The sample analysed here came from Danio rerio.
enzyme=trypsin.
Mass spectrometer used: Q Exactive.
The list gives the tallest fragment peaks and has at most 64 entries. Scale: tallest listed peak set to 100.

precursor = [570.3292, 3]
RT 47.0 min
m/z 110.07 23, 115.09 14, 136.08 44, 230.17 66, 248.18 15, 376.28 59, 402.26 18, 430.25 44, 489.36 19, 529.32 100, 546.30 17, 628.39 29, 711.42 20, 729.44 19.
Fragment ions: 376.28 = y_1+ | 489.36 = y_2+ | 430.25 = b_2+ | 529.32 = b_3+ | 628.39 = b_4+ | 729.44 = b_5+ | 711.42 = b_5-H2O+ | 402.26 = a_2+ | 136.08 = Imm-Y | 230.17 = intact tag
Matches: {"[TMT6plex]-EAVVTAQEYLK[TMT6plex]": "99%"}
Elemental formula: C72[13C]8H131N15[15N]2O23; Theoretical neutral mass: 1707.9813 Da; Precursor mass error: -9.1 ppm; Cleavages seen: 6 of 10; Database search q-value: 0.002